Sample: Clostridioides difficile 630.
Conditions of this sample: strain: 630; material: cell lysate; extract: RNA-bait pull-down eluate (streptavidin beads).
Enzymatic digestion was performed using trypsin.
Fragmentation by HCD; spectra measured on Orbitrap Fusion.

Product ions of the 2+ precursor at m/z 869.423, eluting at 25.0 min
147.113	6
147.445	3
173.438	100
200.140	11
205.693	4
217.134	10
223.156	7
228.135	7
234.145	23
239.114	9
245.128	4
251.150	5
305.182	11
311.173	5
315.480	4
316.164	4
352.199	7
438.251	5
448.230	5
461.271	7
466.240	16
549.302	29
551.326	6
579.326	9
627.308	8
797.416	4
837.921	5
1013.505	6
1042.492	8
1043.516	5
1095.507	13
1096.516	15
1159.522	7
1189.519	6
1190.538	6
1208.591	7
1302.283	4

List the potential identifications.
1. NLTHIYNEGM(ox)PFASK (prob. 0.90)

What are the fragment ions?
549.302 -> y5, 234.145 -> y2, 466.240 -> b4, 1096.516 -> y10-CH4SO isotope, 1095.507 -> y10-CH4SO, 200.140 -> a2, 305.182 -> y3, 579.326 -> b5, 1042.492 -> b9, 228.135 -> b2, 1208.591 -> y11-CH4SO, 352.199 -> int. LTH, 551.326 -> a5, 1189.519 -> b10, 147.113 -> y1, 448.230 -> b4-H2O, 311.173 -> b3-H2O, 316.164 -> int. PFA